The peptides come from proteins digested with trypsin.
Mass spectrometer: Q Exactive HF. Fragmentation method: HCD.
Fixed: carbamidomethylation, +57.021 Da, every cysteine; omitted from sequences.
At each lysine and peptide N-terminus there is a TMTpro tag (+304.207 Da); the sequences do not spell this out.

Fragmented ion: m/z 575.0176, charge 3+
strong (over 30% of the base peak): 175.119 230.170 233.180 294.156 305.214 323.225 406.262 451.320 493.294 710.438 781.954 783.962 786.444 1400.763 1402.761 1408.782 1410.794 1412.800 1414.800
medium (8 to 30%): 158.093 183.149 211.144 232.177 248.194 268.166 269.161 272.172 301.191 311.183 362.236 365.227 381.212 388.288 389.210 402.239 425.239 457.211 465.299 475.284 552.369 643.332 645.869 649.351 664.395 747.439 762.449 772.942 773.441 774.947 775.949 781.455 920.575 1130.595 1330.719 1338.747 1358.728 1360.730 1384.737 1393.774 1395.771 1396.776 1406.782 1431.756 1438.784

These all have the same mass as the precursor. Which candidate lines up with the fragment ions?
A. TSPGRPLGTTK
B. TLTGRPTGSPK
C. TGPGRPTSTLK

TSPGRPLGTTK (A).

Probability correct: 0.99
Assignments:
  451.320 y1
  552.369 y2
  710.438 y4
  920.575 y6
  406.262 b1
  493.294 b2
  402.239 b5^2
  475.284 b2-H2O
  786.444 b5-NH3
  465.299 a2
  305.214 tag ion